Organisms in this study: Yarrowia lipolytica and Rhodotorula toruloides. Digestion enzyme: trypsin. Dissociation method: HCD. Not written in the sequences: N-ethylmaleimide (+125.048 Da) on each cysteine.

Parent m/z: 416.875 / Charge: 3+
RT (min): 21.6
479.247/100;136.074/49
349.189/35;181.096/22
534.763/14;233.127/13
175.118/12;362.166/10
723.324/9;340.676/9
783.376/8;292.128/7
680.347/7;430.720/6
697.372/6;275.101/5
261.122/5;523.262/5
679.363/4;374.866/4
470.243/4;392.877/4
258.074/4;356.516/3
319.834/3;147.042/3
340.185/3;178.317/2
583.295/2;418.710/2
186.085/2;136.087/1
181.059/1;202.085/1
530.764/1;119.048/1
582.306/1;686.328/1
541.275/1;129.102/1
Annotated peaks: y1 +R = 175.118, y6 = 697.372, y6++ = 349.189, y7++ +Y = 430.720, y8++ +P = 479.247, y8+++ = 319.834, b2 +YQ = 292.128, y5-H2O = 582.306, y5-NH3 = 583.295, y6-H2O = 679.363, y6-NH3 = 680.347, y6-H2O++ = 340.185, y6-NH3++ = 340.676, y8-H2O++ = 470.243, y9-NH3++ = 534.763, b2-NH3 = 275.101, int PY-CO = 233.127, int PY = 261.122, int PPRGD = 523.262, immonium Y = 136.074
Shortlist:
1. YQPYPPRGDR 90%
Modifications: none | Elemental formula: C56H81N17O16 | Calculated mass: 1247.6047 Da | Residues the ladder does not order: Y1-Q2, P5-D9